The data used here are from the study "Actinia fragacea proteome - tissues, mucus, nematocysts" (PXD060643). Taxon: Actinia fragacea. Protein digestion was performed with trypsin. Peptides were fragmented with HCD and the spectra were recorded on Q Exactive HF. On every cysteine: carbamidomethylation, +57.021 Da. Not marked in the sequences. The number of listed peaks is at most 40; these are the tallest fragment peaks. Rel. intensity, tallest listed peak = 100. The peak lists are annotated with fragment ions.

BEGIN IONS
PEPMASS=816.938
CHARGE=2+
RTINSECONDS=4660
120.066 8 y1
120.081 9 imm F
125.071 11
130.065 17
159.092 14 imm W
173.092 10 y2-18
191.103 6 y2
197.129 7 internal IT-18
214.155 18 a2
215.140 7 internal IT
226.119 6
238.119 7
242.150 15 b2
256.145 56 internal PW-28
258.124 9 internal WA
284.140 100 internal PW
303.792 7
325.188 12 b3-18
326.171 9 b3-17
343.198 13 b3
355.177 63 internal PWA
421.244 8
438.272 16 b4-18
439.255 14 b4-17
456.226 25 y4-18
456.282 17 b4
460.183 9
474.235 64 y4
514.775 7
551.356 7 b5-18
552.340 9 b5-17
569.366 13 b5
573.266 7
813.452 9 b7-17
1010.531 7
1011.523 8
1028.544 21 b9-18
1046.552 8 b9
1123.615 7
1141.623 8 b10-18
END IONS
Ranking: {"QITLINFESLPWAT": "high, 99%"}
PTMs: none
Formula: C77H117N17O22
Calculated mass: 1631.8559 Da
Cleavages seen: 8 of 13
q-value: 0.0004
Measured neutral mass: 1631.861 Da
Order taken from the database: Q1-I2, N6-S9, P11-W12